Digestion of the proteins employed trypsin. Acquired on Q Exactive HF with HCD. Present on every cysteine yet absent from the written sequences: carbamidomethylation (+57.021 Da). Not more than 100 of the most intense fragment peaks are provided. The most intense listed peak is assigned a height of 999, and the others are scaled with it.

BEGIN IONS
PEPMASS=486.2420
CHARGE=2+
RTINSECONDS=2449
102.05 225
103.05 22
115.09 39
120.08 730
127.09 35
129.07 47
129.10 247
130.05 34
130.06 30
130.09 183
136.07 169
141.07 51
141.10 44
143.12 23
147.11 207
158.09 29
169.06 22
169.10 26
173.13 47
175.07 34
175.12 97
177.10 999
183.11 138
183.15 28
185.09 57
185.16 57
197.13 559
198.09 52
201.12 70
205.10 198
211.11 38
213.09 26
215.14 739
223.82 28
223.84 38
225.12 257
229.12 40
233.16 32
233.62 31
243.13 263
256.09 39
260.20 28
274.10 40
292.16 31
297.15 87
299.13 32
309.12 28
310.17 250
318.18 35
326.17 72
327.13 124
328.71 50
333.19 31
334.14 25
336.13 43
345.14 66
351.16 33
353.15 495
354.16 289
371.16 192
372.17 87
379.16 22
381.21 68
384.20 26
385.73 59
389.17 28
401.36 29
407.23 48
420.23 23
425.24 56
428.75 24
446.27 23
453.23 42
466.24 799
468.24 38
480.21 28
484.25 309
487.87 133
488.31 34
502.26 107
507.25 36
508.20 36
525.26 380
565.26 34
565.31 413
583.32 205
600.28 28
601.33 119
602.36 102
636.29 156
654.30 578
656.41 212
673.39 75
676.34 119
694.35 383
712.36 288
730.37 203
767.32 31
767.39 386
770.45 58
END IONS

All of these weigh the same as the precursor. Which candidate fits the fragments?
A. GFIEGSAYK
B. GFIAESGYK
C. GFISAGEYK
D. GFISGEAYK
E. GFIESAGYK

Chosen: A (GFIEGSAYK). Ion matches (b and y): 10 for A, 7 for B, 7 for C, 8 for D and 8 for E.

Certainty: strong
Explained peaks:
* 147.11 = y1
* 310.17 = y2
* 381.21 = y3
* 468.24 = y4
* 525.26 = y5
* 654.30 = y6
* 767.39 = y7
* 384.20 = y7(2+)
* 205.10 = b2
* 318.18 = b3
* 129.10 = y1-18
* 130.09 = y1-17
* 292.16 = y2-18
* 507.25 = y5-18
* 636.29 = y6-18
* 177.10 = a2
* 256.09 = int EGS-18
* 274.10 = int EGS
* 345.14 = int EGSA
* 379.16 = int GSAY
* 102.05 = imm. E
* 120.08 = imm. F
* 136.07 = imm. Y